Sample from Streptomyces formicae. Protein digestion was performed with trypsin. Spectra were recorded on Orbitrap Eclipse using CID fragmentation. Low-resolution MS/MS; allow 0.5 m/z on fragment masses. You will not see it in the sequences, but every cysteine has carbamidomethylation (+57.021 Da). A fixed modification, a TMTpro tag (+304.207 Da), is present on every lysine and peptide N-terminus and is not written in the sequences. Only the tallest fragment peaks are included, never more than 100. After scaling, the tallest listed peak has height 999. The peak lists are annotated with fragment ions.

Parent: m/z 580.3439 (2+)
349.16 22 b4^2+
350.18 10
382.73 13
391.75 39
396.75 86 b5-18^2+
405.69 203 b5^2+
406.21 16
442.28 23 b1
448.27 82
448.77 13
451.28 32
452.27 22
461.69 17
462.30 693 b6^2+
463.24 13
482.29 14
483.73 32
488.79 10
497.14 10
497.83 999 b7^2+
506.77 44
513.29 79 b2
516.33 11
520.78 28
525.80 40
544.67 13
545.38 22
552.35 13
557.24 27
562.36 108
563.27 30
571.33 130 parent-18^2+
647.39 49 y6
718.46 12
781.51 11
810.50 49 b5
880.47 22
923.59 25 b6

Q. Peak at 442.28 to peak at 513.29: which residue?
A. The residue matching the gap of 71.01 is alanine (A), residue mass 71.04.

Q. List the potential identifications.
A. HAPSLLAF
Conf.: near certain